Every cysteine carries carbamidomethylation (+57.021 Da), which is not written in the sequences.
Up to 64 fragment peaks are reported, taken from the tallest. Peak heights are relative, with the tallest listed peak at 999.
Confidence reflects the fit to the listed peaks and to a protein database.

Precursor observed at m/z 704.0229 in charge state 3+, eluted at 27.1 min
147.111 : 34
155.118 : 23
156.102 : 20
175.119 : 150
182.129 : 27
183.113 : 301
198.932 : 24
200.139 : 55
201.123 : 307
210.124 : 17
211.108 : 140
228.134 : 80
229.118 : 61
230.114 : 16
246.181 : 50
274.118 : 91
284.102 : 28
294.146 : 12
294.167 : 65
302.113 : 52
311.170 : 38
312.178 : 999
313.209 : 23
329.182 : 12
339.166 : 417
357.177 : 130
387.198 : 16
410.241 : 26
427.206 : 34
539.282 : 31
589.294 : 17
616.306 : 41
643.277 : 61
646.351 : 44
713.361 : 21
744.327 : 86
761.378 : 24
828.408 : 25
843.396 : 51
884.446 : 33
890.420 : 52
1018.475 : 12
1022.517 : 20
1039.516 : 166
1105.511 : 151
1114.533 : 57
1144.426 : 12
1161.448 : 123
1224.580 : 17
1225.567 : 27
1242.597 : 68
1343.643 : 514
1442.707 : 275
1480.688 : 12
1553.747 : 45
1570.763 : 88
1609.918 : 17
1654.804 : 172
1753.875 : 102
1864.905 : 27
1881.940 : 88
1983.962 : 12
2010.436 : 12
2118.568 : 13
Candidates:
1) EVQVTQTERPVVTSEDHR (very strong, 99%)
Molecular formula: C87H144N28O33; Precursor mass error: +0.9 ppm; Bond coverage: 11 of 17; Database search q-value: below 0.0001; Protein match: Desmoplakin SH3 domain-containing protein (A0A5K4F4W9); Taxon: Schistosoma mansoni; Precursor neutral mass: 2109.047 Da; Order taken from the database: E1-V2, T5-Q6, T7-R9, P10-V11, S14-E15
Fragment assignments: 175.119 -> y1, 312.178 -> y2, 427.206 -> y3, 643.277 -> y5, 744.327 -> y6, 843.396 -> y7, 1039.516 -> y9, 713.361 -> y12^2, 1654.804 -> y14, 1753.875 -> y15, 1881.940 -> y16, 229.118 -> b2, 357.177 -> b3, 294.167 -> y2-H2O, 1864.905 -> y16-NH3, 211.108 -> b2-H2O, 339.166 -> b3-H2O, 539.282 -> b5-H2O, 201.123 -> a2, 329.182 -> a3, 200.139 -> internal-VQ-CO, 228.134 -> internal-VQ, 230.114 -> internal-TQ, 387.198 -> internal-TER
Another precursor seems to contribute: DWSQEDERDVK [z=2] - 147.111 -> y1, 246.181 -> y2, 302.113 -> b2, 646.351 -> y5, 761.378 -> y6, 890.420 -> y7, 1018.475 -> y8, 1105.511 -> y9, 1161.448 -> b9

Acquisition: The sample is from Schistosoma mansoni. Sample details: material: esophageal fragment; time: adult, 45 days after mouse infection. Protein digestion was performed with trypsin.